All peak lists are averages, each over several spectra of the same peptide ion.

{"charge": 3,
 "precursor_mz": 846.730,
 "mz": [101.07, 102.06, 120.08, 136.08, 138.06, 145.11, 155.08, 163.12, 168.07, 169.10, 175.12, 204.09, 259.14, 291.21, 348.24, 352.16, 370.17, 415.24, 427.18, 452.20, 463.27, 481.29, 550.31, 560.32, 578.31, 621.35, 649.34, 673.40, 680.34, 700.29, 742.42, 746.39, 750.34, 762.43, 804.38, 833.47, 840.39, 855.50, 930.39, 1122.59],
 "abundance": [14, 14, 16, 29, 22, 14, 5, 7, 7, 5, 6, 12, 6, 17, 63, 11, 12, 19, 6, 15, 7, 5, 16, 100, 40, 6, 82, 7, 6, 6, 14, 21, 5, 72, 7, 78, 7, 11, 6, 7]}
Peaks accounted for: 101.07 imm. Q, 136.08 imm. Y, 145.11 whole tag, 155.08 int PG, 169.10 int AP, 291.21 y1, 348.24 y2, 415.24 b3, 463.27 y3, 550.31 a4, 560.32 y4, 578.31 b4, 621.35 a5, 649.34 b5, 673.40 y5, 742.42 y6-H3PO4, 762.43 b6, 804.38 y14-H3PO4²⁺, 833.47 b7, 840.39 y6, 855.50 y7-H3PO4
Putative peptide: [iTRAQ4plex]-GVNYALAPGS[Phospho]QTSDLS[Phospho]LPDGK[iTRAQ4plex]
Estimated confidence: 0.45
Other possibilities: [iTRAQ4plex]-GVNYALAPGSQTS[Phospho]DLS[Phospho]LPDGK[iTRAQ4plex] - 0.35; [iTRAQ4plex]-GVNYALAPGSQT[Phospho]SDLS[Phospho]LPDGK[iTRAQ4plex] - 0.15
Too few site-determining ions to place the modification firmly.
Taxon: Mus musculus

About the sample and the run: The material is from Mus musculus. The spectra were recorded with HCD fragmentation.